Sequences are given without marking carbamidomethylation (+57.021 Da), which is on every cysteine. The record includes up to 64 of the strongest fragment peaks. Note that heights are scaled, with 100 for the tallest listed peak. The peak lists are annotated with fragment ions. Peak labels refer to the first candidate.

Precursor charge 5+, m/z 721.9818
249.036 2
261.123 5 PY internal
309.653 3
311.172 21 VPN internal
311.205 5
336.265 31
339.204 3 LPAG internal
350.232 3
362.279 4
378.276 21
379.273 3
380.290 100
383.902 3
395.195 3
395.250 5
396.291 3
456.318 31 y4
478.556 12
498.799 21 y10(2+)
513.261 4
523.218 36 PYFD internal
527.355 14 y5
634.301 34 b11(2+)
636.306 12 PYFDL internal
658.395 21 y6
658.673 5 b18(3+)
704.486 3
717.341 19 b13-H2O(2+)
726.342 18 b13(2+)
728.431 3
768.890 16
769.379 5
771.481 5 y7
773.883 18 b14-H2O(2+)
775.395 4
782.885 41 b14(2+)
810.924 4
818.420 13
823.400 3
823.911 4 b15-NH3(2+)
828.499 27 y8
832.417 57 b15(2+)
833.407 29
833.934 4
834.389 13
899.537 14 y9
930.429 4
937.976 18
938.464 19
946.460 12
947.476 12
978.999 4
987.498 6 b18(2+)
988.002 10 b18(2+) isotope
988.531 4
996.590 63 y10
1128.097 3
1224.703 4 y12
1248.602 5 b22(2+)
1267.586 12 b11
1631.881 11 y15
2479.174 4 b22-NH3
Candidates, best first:
#1 RQGPPHINHDDPSLVPNVPYFDLPAGLMAPLVK isolated at M+1 - 90%
Formula: C165H254N44O45S | Intensity explained: 58% | Protein match: Calcium homeostasis endoplasmic reticulum protein (CHERP, Q8IWX8) | Species: Homo sapiens | Observed mass: 3604.873 Da (M+1 peak)

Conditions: Sample species: Homo sapiens. The sample: strain: U2OS; treatment: hydroxyurea; time: 2 h; extract: His10-SUMO-2 conjugate purification (denaturing). The protease used was trypsin. MS2 fragmentation method: HCD.